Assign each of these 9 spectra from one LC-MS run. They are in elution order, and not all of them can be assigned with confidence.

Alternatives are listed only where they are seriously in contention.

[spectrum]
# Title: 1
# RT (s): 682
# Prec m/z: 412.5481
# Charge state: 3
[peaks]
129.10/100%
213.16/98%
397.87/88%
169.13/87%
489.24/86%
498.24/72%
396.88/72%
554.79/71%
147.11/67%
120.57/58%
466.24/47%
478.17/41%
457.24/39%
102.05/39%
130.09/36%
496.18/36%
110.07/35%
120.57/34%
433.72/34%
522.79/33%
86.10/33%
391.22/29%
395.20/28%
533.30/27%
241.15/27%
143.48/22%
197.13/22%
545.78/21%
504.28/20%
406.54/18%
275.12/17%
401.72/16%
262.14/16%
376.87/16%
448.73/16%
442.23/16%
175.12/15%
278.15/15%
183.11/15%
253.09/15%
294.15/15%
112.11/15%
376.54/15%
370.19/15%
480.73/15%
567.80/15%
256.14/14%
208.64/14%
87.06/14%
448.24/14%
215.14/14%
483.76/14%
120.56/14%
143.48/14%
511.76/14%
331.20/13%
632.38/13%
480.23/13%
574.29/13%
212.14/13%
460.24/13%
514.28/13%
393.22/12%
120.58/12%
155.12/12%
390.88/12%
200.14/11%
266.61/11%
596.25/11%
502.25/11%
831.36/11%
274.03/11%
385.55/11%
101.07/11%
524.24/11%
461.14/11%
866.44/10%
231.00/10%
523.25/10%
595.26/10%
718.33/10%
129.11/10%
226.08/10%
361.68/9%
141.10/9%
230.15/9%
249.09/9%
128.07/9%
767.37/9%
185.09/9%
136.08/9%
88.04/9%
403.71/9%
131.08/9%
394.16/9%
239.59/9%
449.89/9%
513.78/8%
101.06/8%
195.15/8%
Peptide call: (+26.02)-TLESM(+15.99)KNKDK, 0.85
Bond coverage: 7 of 9; Taxon: Caenorhabditis elegans
Peak annotations:
- 129.10: y1-H2O
- 213.16: a2
- 489.24: y8-H2O++
- 498.24: y8++
- 554.79: y9++
- 147.11: y1
- 466.24: y8-CH4SO++
- 102.05: E immonium
- 130.09: y1-NH3
- 433.72: y7++
- 522.79: y9-CH4SO++
- 86.10: L/I immonium
- 391.22: precursor-CH4SO+++
- 241.15: b2
- 545.78: y9-H2O++
- 504.28: y4
- 406.54: precursor-H2O+++
- 401.72: y7-CH4SO++
- 262.14: y2
- 370.19: b3
- 87.06: N immonium
- 632.38: y5
- 866.44: y7
- 128.07: b1
- 88.04: D immonium

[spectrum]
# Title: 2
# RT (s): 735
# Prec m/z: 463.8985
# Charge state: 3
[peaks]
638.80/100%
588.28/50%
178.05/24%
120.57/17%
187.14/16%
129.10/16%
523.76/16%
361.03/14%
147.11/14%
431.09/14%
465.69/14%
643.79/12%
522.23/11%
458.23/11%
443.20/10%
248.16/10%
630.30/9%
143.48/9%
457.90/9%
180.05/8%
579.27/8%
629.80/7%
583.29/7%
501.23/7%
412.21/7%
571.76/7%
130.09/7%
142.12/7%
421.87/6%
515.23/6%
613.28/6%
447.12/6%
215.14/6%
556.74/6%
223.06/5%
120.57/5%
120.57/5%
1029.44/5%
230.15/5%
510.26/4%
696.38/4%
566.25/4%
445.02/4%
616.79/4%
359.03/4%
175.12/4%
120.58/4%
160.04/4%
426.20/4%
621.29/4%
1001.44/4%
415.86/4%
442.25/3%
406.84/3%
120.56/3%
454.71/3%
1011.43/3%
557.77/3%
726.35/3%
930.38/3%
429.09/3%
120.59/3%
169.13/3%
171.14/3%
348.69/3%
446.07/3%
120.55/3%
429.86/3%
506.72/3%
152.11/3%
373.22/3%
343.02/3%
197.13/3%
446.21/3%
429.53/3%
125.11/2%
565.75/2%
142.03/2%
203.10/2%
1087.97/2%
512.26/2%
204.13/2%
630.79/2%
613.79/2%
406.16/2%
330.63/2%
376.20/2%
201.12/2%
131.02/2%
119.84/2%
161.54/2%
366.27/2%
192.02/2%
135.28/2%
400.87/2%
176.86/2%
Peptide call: LTENRHEM(+31.99)VTK, 0.90
Bond coverage: 9 of 10; Taxon: Caenorhabditis elegans
Peak annotations:
- 638.80: y10++
- 588.28: y9++
- 187.14: a2
- 129.10: y1-H2O
- 523.76: y8++
- 147.11: y1
- 522.23: b8++
- 458.23: b4
- 248.16: y2
- 630.30: y10-NH3++
- 457.90: precursor-H2O+++
- 579.27: y9-H2O++
- 629.80: y10-H2O++
- 571.76: b9++
- 130.09: y1-NH3
- 613.28: b10-H2O++
- 215.14: b2
- 230.15: y2-H2O
- 510.26: y4
- 426.20: y10+++
- 621.29: y5-H2O
- 197.13: b2-H2O
- 376.20: b6++
- 201.12: internal-VT

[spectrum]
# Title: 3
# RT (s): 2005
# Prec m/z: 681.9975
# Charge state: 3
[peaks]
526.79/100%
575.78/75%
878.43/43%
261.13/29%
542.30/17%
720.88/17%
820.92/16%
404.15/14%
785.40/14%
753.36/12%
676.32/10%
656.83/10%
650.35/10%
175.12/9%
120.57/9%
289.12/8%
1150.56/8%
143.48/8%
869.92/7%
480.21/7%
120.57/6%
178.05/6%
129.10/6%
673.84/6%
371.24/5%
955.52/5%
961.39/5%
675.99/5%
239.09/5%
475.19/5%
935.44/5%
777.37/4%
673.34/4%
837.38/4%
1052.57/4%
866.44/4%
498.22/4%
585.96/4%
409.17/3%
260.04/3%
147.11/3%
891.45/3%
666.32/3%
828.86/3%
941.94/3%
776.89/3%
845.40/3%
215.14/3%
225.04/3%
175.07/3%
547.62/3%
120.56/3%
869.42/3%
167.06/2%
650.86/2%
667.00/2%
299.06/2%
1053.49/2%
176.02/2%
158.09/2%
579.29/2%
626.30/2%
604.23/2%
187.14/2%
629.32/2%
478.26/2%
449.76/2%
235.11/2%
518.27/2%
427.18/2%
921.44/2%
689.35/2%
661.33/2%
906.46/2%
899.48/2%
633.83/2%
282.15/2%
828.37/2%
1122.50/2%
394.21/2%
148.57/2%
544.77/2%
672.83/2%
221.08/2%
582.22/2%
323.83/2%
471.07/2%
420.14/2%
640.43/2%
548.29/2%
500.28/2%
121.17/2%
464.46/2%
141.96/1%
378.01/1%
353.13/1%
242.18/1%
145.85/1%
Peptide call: (+42.01)-M(+15.99)VDAEKNDANIREEPVR, 0.80
Peak annotations:
- 878.43: y15++
- 261.13: a2
- 542.30: y9++
- 720.88: y12++
- 820.92: y14++
- 404.15: b3
- 785.40: y13++
- 676.32: precursor-NH3+++
- 656.83: y11++
- 175.12: y1
- 289.12: b2
- 869.92: y15-NH3++
- 371.24: y3
- 961.39: b8
- 675.99: precursor-H2O+++
- 475.19: b4
- 935.44: b16++
- 837.38: b14++
- 585.96: y15+++
- 828.86: b14-NH3++
- 776.89: y13-NH3++
- 547.62: y14+++
- 869.42: y15-H2O++
- 158.09: y1-NH3
- 604.23: b5
- 629.32: y5
- 449.76: y7++
- 500.28: y4

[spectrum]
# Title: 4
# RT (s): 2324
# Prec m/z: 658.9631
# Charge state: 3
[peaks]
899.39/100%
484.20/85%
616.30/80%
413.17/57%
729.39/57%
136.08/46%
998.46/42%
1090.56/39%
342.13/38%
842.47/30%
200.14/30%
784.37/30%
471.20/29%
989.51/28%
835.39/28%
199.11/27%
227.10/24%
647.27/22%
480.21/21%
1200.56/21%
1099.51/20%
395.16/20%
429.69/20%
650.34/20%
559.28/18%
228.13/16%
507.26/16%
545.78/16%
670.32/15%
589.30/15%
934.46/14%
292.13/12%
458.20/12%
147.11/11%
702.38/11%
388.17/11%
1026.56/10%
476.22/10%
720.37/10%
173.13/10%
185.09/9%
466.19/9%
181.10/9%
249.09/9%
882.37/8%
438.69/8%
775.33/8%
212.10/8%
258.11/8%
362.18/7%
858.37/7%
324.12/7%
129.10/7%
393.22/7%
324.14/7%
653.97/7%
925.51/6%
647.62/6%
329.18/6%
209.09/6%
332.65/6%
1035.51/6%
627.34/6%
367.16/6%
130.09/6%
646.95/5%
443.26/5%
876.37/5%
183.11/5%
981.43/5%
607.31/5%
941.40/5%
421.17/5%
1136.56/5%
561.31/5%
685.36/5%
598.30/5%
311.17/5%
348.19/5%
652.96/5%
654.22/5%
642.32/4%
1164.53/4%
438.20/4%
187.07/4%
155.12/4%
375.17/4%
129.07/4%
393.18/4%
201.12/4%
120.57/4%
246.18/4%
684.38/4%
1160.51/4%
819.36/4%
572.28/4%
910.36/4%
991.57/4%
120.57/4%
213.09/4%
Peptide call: (+26.02)-EADAAYQTTVDNYNM(+15.99)VK, 0.90
Bond coverage: 15 of 16; Taxon: Caenorhabditis elegans
Peak annotations:
- 899.39: y7
- 484.20: b5
- 413.17: b4
- 136.08: Y immonium
- 998.46: y8
- 342.13: b3
- 784.37: y6
- 835.39: y7-CH4SO
- 199.11: a2
- 227.10: b2
- 647.27: b6
- 1200.56: y10
- 1099.51: y9
- 395.16: b4-H2O
- 507.26: y4
- 670.32: y5
- 934.46: y8-CH4SO
- 292.13: internal-YQ
- 147.11: y1
- 720.37: y6-CH4SO
- 173.13: internal-TV-CO
- 466.19: b5-H2O
- 882.37: y7-NH3
- 775.33: b7
- 258.11: internal-ADA
- 858.37: b8-H2O
- 324.12: b3-H2O
- 129.10: y1-H2O
- 393.22: y3
- 209.09: b2-H2O
- 1035.51: y9-CH4SO
- 130.09: y1-NH3
- 443.26: y4-CH4SO
- 876.37: b8
- 183.11: internal-TV-H2O
- 981.43: y8-NH3
- 421.17: internal-DAAY
- 1136.56: y10-CH4SO
- 652.96: precursor-H2O+++
- 187.07: internal-AD
- 375.17: internal-YQT-H2O
- 393.18: internal-YQT
- 201.12: internal-TV
- 246.18: y2

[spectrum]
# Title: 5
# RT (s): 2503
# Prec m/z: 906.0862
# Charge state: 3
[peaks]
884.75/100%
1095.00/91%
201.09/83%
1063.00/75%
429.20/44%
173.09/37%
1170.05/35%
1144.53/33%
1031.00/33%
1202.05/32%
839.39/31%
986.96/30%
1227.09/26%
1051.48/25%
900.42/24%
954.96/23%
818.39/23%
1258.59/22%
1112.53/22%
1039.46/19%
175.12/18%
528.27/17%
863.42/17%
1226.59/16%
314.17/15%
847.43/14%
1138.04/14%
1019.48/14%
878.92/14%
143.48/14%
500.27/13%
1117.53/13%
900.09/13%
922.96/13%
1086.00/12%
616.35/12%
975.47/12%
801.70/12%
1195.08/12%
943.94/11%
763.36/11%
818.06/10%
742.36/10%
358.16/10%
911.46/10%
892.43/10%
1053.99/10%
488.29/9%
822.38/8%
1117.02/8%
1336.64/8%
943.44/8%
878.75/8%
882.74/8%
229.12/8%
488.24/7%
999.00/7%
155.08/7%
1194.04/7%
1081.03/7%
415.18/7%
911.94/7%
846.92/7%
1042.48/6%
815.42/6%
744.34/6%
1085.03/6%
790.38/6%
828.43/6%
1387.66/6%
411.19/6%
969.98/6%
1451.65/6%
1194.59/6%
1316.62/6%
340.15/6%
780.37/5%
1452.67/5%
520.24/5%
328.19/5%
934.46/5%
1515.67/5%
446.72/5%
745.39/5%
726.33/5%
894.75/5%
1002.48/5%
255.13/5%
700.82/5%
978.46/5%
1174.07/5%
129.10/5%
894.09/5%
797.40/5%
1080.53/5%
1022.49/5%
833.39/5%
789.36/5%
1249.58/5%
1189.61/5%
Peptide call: AELDVSESELKDM(+15.99)TIMM(+31.99)EQGQKR, 0.50; AELDVSESELKDM(+15.99)TIM(+31.99)MEQGQKR, 0.35
Taxon: Caenorhabditis elegans
Peak annotations for the first candidate:
- 884.75: precursor-CH4SO+++
- 1095.00: y18++
- 201.09: b2
- 1063.00: y18-CH4SO++
- 429.20: b4
- 173.09: a2
- 1170.05: y20-CH4SO++
- 1144.53: y19++
- 1202.05: y20++
- 839.39: b15++
- 986.96: y16++
- 1227.09: y21-CH4SO++ isotope
- 1051.48: y17++
- 900.42: precursor-H2O+++ isotope
- 954.96: y16-CH4SO++
- 1258.59: y21++
- 1112.53: y19-CH4SO++
- 1039.46: y8
- 175.12: y1
- 528.27: b5
- 1226.59: y21-CH4SO++
- 314.17: b3
- 1019.48: y17-CH4SO++
- 878.92: y14++
- 500.27: a5
- 900.09: precursor-H2O+++
- 1086.00: y18-H2O++
- 616.35: y5
- 801.70: y20+++
- 943.94: y15++ isotope
- 358.16: internal-ELD
- 488.29: y4
- 822.38: y13++
- 1336.64: y11-CH4SO
- 943.44: y15++
- 229.12: internal-LD
- 846.92: y14-CH4SO++
- 1042.48: y17-H2O++
- 744.34: b7
- 790.38: y13-CH4SO++
- 411.19: b4-H2O
- 1451.65: y12-CH4SO
- 1316.62: b12
- 340.15: internal-ELD-H2O
- 520.24: y8++
- 328.19: internal-LDV
- 1515.67: y12
- 745.39: y6
- 726.33: b7-H2O
- 700.82: y11++
- 1249.58: y21-H2O++

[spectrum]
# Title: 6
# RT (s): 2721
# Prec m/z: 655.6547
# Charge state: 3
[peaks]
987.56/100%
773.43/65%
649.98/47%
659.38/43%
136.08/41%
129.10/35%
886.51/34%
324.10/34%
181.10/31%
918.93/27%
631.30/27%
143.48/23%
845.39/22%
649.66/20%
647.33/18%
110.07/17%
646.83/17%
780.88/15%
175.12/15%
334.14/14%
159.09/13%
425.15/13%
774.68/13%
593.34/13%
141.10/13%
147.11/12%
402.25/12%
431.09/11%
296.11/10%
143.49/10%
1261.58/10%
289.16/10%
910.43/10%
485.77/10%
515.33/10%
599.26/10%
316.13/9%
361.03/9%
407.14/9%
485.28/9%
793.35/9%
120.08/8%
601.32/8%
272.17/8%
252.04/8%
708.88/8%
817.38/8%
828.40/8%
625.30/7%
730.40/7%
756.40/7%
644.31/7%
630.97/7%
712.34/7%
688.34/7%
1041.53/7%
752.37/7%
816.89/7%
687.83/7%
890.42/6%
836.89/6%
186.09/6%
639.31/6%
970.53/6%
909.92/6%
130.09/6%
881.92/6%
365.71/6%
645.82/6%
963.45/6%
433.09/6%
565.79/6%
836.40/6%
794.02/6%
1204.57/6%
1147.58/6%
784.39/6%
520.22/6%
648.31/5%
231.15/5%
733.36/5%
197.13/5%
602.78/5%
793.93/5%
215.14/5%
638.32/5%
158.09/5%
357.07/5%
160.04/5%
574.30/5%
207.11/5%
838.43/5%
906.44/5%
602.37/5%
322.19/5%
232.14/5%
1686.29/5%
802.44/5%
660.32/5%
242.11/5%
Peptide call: KFEWLSDEEAHFNK(+57.02)K, 0.70
Peak annotations:
- 649.98: precursor-NH3+++
- 129.10: y1-H2O
- 918.93: y14++
- 631.30: y10++
- 845.39: y13++
- 649.66: precursor-H2O+++
- 110.07: H immonium
- 780.88: y12++
- 159.09: W immonium
- 593.34: y4
- 147.11: y1
- 1261.58: y10
- 910.43: y14-NH3++
- 120.08: F immonium
- 730.40: y5
- 688.34: y11++ isotope
- 1041.53: y8-H2O
- 687.83: y11++
- 836.89: y13-NH3++
- 909.92: b14++
- 130.09: y1-NH3
- 365.71: y5++
- 836.40: y13-H2O++
- 906.44: b7

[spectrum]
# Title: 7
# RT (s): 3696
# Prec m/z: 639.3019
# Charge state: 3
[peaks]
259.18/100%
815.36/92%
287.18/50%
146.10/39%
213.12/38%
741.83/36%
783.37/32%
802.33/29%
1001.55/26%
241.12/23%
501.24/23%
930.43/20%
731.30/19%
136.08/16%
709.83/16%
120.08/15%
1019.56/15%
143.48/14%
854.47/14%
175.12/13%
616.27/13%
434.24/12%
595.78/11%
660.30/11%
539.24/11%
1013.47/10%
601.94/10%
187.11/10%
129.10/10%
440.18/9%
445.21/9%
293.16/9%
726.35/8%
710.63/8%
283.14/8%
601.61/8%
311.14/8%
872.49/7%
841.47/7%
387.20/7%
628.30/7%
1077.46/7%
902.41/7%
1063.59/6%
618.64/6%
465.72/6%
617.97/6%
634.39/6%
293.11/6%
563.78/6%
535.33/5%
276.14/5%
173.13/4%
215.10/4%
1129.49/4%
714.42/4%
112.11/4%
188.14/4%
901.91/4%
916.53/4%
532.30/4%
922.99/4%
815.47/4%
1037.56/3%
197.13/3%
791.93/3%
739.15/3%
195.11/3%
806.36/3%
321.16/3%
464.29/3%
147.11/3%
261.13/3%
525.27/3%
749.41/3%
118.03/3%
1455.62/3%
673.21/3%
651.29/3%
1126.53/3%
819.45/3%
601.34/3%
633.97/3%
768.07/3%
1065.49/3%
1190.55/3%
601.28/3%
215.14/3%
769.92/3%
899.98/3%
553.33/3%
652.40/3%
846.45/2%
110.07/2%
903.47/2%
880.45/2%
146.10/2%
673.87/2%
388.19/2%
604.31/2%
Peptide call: (+26.02)-LFFYEIM(+15.99)KADDNPDR, 0.55
Peak annotations:
- 259.18: a2
- 815.36: y13++
- 287.18: b2
- 741.83: y12++
- 783.37: y13-CH4SO++
- 802.33: y7
- 501.24: y4
- 930.43: y8
- 731.30: y6
- 136.08: Y immonium
- 709.83: y12-CH4SO++
- 120.08: F immonium
- 175.12: y1
- 616.27: y5
- 434.24: b3
- 595.78: y10++
- 660.30: y11++
- 539.24: y9++
- 1013.47: y9-CH4SO
- 440.18: internal-FYE
- 726.35: b5
- 283.14: internal-FY-CO
- 311.14: internal-FY
- 387.20: y3
- 628.30: y11-CH4SO++
- 1077.46: y9
- 465.72: y8++
- 617.97: precursor-CH4SO+++
- 293.11: internal-YE
- 563.78: y10-CH4SO++
- 276.14: internal-M(+15.99)K
- 112.11: a1
- 806.36: y13-H2O++
- 261.13: internal-IM(+15.99)
- 1190.55: y10

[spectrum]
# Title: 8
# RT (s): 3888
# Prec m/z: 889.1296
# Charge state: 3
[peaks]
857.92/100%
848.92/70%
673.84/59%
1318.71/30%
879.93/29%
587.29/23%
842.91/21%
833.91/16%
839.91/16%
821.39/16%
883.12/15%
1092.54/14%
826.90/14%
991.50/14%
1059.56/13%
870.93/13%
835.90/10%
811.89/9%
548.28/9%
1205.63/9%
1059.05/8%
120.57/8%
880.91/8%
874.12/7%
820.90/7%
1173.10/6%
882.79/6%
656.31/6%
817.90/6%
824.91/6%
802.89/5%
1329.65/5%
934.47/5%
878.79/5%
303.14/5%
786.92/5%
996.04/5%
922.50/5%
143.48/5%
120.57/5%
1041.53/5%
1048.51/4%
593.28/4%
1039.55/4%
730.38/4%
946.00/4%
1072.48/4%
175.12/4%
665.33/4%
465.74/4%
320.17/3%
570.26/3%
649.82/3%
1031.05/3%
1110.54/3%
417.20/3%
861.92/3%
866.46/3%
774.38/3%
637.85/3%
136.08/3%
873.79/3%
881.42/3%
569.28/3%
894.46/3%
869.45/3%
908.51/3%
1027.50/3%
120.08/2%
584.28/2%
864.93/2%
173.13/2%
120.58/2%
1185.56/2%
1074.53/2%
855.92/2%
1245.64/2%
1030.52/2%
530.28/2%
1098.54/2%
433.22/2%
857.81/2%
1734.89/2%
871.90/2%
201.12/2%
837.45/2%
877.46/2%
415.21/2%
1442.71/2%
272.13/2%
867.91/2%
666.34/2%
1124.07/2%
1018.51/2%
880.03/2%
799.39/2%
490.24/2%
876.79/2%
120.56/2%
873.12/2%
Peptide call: YRVEPERSITDILTGLFSPGSGNR selected as M+1, 0.99
Bond coverage: 15 of 23; Taxon: Caenorhabditis elegans
Peak annotations:
- 673.84: b11++
- 1318.71: y13
- 587.29: y6
- 821.39: y8
- 883.12: precursor-NH3+++
- 1092.54: y11
- 991.50: y10
- 1059.56: y20++ isotope
- 548.28: b4
- 1205.63: y12
- 1059.05: y20++
- 1173.10: y22++
- 882.79: precursor-H2O+++
- 656.31: y7-H2O
- 1329.65: b11-NH3
- 934.47: y9
- 303.14: b2-NH3
- 786.92: b13++
- 996.04: b17++
- 922.50: b16++
- 1039.55: b18++
- 730.38: b12++
- 946.00: y18++
- 175.12: y1
- 665.33: b11-NH3++
- 465.74: b7++
- 320.17: b2
- 570.26: y6-NH3
- 1031.05: b18-NH3++
- 417.20: internal-SITD
- 774.38: b6
- 136.08: Y immonium
- 569.28: y6-H2O
- 120.08: F immonium
- 1074.53: y11-H2O
- 1245.64: b23++
- 433.22: y4
- 1734.89: y17
- 837.45: b14++
- 415.21: y4-H2O
- 272.13: y2-NH3
- 490.24: y5

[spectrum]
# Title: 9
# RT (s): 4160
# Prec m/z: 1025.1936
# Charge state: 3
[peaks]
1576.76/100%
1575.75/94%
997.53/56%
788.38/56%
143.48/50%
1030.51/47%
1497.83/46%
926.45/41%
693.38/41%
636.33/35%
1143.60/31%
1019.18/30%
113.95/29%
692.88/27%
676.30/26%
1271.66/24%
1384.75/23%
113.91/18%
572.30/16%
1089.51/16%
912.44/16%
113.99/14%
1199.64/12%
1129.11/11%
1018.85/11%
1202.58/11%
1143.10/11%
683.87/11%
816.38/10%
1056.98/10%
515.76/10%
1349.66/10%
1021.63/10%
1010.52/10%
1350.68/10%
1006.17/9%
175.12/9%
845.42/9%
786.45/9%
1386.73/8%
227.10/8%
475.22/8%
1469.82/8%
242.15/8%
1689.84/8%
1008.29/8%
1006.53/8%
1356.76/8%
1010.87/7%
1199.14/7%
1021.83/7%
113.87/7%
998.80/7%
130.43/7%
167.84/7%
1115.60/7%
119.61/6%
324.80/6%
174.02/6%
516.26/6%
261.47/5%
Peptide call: ELNSRTDTIIQLLPEFLYHLSNGNER selected as M+1, 0.99
Bond coverage: 13 of 25; Taxon: Caenorhabditis elegans
Peak annotations:
- 1576.76: y13 isotope
- 1575.75: y13
- 788.38: y13++
- 1030.51: b9
- 1497.83: b13
- 926.45: y8
- 693.38: b12++ isotope
- 636.33: b11++
- 1143.60: b10
- 1019.18: precursor-NH3+++
- 692.88: b12++
- 676.30: y6
- 1271.66: b11
- 1384.75: b12
- 572.30: b10++
- 1089.51: y9
- 1199.64: b20++ isotope
- 1129.11: y19++
- 1018.85: precursor-H2O+++
- 1202.58: y10
- 683.87: b12-H2O++
- 816.38: b7
- 515.76: b9++
- 1349.66: y11
- 175.12: y1
- 227.10: internal-PE
- 475.22: y4
- 1469.82: a13
- 242.15: internal-IQ
- 1199.14: b20++
- 1115.60: a10

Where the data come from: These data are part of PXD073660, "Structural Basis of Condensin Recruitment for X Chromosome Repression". The sample comes from Caenorhabditis elegans. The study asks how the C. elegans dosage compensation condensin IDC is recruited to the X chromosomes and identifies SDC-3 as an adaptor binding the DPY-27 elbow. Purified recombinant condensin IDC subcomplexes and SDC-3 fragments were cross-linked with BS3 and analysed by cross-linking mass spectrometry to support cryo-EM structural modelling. Recorded for this sample: treatment: BS3 cross-linking; dose: 0.5 mM BS3; extract: in-gel trypsin digest of cross-linked bands. Protein cleavage by trypsin. Run on Orbitrap Ascend.